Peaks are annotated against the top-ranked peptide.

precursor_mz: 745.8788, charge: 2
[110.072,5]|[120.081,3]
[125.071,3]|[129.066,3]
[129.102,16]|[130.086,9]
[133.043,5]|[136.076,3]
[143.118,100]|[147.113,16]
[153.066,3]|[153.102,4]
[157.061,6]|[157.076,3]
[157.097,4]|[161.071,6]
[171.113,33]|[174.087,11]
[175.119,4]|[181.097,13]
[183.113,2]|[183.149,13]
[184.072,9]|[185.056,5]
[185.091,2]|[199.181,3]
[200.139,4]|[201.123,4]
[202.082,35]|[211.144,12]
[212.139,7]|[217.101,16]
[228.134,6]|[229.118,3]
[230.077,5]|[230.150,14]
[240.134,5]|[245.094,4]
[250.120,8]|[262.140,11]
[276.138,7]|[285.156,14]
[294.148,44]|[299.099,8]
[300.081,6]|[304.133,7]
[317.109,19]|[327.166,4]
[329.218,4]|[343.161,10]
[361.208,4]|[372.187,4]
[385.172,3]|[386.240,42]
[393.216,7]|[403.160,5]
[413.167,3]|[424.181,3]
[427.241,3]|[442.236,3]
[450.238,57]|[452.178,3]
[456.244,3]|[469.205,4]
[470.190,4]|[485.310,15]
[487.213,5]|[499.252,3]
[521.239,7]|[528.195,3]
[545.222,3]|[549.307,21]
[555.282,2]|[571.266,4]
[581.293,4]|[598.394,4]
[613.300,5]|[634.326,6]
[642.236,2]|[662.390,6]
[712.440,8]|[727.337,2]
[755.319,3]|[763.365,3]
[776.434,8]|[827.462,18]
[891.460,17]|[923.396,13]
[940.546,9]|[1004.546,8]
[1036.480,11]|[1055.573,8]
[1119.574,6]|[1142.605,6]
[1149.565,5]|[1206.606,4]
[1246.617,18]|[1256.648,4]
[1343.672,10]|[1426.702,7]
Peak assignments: 147.113 y1; 294.148 y2; 393.216 y3; 450.238 y4; 549.307 y5; 662.390 y6; 776.434 y7; 891.460 y8; 1004.546 y9; 1119.574 y10; 1206.606 y11; 171.113 b2; 285.156 b3; 372.187 b4; 487.213 b5; 129.102 y1-H2O; 130.086 y1-NH3; 230.150 y2-CH4SO; 276.138 y2-H2O; 329.218 y3-CH4SO; 386.240 y4-CH4SO; 485.310 y5-CH4SO; 598.394 y6-CH4SO; 712.440 y7-CH4SO; 827.462 y8-CH4SO; 940.546 y9-CH4SO; 1055.573 y10-CH4SO; 1142.605 y11-CH4SO; 1256.648 y12-CH4SO; 153.102 b2-H2O; 469.205 b5-H2O; 470.190 b5-NH3; 143.118 a2; 299.099 int. NSD-H2O; 304.133 int. GVM[+15.9949]; 317.109 int. NSD; 343.161 int. IDN; 456.244 int. IDNL
ID: GINSDIDNLVGVM[+15.9949]K
Probability: 99%
Share of listed intensity explained: 60%
Backbone bonds with an ion: 12 of 13

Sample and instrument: The study's record names Spodoptera frugiperda and Trichoplusia ni. Proteolysis: trypsin. Fragments with a clear isotope pattern were recalculated as singly charged ions.